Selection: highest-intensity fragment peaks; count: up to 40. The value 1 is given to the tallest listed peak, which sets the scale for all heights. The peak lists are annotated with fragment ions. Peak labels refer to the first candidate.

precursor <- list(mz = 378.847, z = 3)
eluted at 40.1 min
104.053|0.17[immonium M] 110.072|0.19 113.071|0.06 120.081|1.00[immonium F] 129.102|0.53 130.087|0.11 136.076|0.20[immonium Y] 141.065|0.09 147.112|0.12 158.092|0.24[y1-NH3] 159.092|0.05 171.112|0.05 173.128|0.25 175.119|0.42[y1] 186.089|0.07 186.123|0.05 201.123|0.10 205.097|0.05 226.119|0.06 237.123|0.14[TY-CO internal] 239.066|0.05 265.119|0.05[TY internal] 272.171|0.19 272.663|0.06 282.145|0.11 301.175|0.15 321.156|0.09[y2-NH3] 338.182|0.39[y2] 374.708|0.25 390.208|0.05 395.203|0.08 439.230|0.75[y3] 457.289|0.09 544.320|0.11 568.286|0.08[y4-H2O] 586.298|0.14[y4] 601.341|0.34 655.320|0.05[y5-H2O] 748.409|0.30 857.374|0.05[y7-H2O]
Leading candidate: MKDSSFTYR
Match confidence: secure
Modified residues: none; Formula: C49H75N13O16S; Monoisotopic mass: 1133.5175 Da; Cleavages seen: 4 of 8; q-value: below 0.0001; Residues whose order the peaks leave open: M1-S5

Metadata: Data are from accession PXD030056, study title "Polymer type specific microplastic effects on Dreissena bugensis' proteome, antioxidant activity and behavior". Sample source (organism): Dreissena rostriformis bugensis. Sample details: material: digestive gland. Protease used: trypsin. Acquisition instrument: Q Exactive HF-X.